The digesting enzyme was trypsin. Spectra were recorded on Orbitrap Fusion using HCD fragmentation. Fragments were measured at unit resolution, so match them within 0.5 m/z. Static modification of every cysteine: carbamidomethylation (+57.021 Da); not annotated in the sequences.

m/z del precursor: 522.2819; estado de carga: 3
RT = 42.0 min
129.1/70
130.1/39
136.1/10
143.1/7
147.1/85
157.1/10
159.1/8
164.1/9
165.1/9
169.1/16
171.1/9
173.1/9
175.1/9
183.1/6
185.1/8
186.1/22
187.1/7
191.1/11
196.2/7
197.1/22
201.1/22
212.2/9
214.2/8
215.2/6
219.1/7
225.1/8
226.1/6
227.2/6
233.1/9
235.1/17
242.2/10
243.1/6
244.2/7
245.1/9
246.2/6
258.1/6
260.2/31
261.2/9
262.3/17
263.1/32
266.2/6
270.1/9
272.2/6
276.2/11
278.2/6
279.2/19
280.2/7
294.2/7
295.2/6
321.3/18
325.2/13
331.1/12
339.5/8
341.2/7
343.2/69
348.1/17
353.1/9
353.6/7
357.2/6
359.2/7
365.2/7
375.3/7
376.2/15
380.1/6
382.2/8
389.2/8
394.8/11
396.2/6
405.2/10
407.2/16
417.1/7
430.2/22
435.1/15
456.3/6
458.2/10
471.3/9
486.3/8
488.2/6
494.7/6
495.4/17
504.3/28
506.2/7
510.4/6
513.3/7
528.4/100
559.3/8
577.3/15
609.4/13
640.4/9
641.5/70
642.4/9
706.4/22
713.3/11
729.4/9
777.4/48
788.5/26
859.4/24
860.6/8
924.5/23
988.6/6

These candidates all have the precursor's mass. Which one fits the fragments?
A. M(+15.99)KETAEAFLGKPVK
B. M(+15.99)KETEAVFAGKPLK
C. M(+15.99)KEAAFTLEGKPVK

A - M(+15.99)KETAEAFLGKPVK. Matched ions (b and y): 22 for A, 12 for B and 8 for C.

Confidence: near certain, 99%
What each peak is:
129.1: y1-H2O
147.1: y1
258.1: b2-H2O
276.2: b2
321.3: y6 2+
343.2: y3
389.2: b7 2+
394.8: y7 2+
405.2: b3
430.2: y8 2+
471.3: y4
494.7: y9 2+
506.2: b4
528.4: y5
559.3: b5-H2O
577.3: b5
641.5: y6
642.4: y6 isotope
706.4: b6
777.4: b7
788.5: y7
924.5: b8
988.6: y9